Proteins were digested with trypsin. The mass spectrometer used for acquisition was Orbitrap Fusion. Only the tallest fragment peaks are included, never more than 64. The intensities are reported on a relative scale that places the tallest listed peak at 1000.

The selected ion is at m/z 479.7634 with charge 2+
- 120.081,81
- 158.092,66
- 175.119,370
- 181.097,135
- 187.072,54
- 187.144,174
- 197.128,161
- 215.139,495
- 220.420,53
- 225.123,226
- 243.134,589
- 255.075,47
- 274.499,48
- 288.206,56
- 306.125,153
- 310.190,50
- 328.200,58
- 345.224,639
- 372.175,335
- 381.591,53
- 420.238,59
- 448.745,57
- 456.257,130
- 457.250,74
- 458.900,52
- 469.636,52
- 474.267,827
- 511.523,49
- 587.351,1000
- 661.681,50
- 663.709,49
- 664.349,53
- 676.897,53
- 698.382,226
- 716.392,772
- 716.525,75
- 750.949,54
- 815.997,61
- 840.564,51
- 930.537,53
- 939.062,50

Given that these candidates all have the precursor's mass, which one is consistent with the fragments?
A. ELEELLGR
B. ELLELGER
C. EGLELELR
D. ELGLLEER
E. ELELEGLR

Pick E, ELELEGLR. Looking at matched b and y ions, we get 6 for A, 4 for B, 3 for C, 3 for D and 8 for E.

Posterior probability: 99%
Marked peaks: 175.119 is y1; 288.206 is y2; 345.224 is y3; 474.267 is y4; 587.351 is y5; 716.392 is y6; 243.134 is b2; 372.175 is b3; 158.092 is y1-17; 328.200 is y3-17; 456.257 is y4-18; 698.382 is y6-18; 225.123 is b2-18; 215.139 is a2; 187.072 is internal-EG